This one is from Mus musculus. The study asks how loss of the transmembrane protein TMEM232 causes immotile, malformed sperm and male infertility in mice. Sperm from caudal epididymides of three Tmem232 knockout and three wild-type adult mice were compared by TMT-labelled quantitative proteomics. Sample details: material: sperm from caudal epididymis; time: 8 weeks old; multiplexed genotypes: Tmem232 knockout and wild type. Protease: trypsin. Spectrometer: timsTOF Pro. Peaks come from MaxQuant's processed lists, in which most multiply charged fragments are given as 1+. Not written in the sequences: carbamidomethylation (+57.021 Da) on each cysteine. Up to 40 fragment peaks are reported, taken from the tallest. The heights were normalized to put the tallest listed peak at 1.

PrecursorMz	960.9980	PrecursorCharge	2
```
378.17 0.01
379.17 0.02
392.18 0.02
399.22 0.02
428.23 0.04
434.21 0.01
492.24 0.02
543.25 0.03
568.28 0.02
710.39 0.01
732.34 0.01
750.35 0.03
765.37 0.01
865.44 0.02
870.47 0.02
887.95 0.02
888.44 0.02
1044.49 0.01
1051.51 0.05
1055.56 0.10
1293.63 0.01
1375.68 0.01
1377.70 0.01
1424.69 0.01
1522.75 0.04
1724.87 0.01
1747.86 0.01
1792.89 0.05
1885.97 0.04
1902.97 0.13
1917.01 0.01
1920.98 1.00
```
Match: LGLDFPNLPYLIDGSHK with a sodium ion in place of a proton (+21.982 Da) (unlocalised), about even
Ion assignments:
| m/z | ion |
|---|---|
| 399.22 | b4 |
| 428.23 | y4 |
| 870.47 | b8 |
| 887.95 | b16^2 |
| 1051.51 | y9 |
| 1375.68 | y12 |
| 1522.75 | y13 |
| 1920.98 | parent |